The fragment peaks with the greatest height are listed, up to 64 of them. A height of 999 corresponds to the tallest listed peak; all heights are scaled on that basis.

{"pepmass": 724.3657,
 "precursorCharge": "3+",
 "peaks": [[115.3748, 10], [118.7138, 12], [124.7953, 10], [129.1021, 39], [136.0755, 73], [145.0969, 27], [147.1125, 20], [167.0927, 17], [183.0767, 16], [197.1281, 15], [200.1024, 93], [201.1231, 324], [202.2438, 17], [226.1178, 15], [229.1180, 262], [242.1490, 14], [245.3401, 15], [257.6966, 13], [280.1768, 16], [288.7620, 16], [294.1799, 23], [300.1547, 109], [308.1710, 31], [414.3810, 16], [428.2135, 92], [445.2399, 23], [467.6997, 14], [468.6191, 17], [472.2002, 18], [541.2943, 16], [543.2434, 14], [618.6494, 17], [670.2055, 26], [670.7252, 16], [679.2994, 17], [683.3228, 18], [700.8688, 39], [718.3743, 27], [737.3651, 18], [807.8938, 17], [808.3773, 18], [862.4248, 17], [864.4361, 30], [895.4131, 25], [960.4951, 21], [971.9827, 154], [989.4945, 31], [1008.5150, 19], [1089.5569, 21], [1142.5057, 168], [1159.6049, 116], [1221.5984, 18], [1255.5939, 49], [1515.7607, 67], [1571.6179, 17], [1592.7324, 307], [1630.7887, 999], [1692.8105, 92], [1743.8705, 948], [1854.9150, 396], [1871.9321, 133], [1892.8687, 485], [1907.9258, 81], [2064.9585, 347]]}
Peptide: DLAQIN[Deamidated]DLQAQLEEANKEK (98%)
PTMs: deamidation on N6
Chemical formula: C91H151N25O36
Theoretical neutral mass: 2170.0754 Da
Backbone bonds with an ion: 9 of 18
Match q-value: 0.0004
From protein: Unconventional myosin-XVIIIa (MYO18A, Q92614)
Residues: 1772-1790
Observed mass: 2170.075 Da
Residues whose order the peaks leave open: D1-L2, L8-Q11, L12-E13, E14-E18
Marked peaks: 129.1021 (y1-H2O), 147.1125 (y1), 200.1024 (AQ internal), 201.1231 (a2), 229.1180 (b2), 242.1490 (QI internal), 300.1547 (b3), 428.2135 (b4), 472.2002 (QIN[Deamidated]D internal), 541.2943 (b5), 700.8688 (y12^2+), 718.3743 (y6), 960.4951 (y8), 971.9827 (y17^2+), 1515.7607 (y13), 1630.7887 (y14), 1743.8705 (y15), 1854.9150 (y16-NH3), 1871.9321 (y16)

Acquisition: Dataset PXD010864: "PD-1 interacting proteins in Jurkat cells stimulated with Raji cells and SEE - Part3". The sample originates from Homo sapiens. The sample: strain: Jurkat T cells with Raji B cells; material: cell lysate; extract: Strep-Tactin affinity purification of PD-1 complexes. For digestion, trypsin was used. Acquisition instrument: Orbitrap Fusion Lumos. Peaks come from MaxQuant's processed lists, in which most multiply charged fragments are given as 1+.